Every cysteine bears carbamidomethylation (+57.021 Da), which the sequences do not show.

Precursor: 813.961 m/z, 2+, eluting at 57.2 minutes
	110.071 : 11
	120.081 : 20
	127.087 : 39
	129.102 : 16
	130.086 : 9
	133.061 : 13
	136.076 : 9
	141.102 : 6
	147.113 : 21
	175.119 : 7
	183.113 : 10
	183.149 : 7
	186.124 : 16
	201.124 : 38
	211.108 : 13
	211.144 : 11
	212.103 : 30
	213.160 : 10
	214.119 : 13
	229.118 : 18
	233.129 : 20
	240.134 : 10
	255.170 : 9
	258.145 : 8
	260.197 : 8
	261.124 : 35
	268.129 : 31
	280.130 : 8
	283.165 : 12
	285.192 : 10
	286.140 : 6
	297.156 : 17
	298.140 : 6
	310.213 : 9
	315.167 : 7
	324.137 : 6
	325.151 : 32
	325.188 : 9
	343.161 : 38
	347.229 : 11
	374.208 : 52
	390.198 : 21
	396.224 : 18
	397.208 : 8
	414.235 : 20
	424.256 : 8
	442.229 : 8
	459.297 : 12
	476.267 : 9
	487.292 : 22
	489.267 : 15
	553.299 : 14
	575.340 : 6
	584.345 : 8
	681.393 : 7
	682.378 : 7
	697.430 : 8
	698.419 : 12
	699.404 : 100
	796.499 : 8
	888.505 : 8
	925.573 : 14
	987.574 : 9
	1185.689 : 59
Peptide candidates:
#1 EVGGVPYLLPLVNQ[+0.9840]K (prob. 75%)
#2 EVGGVPYLLPLVN[+0.9840]QK (prob. 20%)
From protein: Ester hydrolase C11orf54 (C11orf54, Q9H0W9) | Protein's organism: Homo sapiens
Labelled peaks for the leading candidate: {"147.11": "y(1)", "390.20": "y(3)", "489.27": "y(4)", "699.40": "y(6)", "925.57": "y(8)", "1185.69": "y(10)", "229.12": "b(2)", "286.14": "b(3)", "343.16": "b(4)", "442.23": "b(5)", "129.10": "y(1)-18", "130.09": "y(1)-17", "682.38": "y(6)-17", "211.11": "b(2)-18", "268.13": "b(3)-18", "325.15": "b(4)-18", "201.12": "a(2)", "258.15": "a(3)", "315.17": "a(4)", "414.24": "a(5)", "183.15": "internal LP-28", "186.12": "internal VN-28", "211.14": "internal LP", "213.16": "internal LV", "214.12": "internal VN", "233.13": "internal PY-28", "261.12": "internal PY", "310.21": "internal PLV", "374.21": "internal PYL", "424.26": "internal PLVN", "487.29": "internal PYLL", "553.30": "internal PLVNQ[+0.9840]", "584.35": "internal PYLLP", "697.43": "internal PYLLPL", "136.08": "immonium Y"}

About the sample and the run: Species of origin: Homo sapiens. Conditions of this sample: clinical group: histologically normal; time: adult; material: kidney; extract: basic reversed-phase peptide fractionation; method: basic reversed-phase fractionation, LTQ Orbitrap Velos; fraction: 01. Precursors were fragmented using HCD.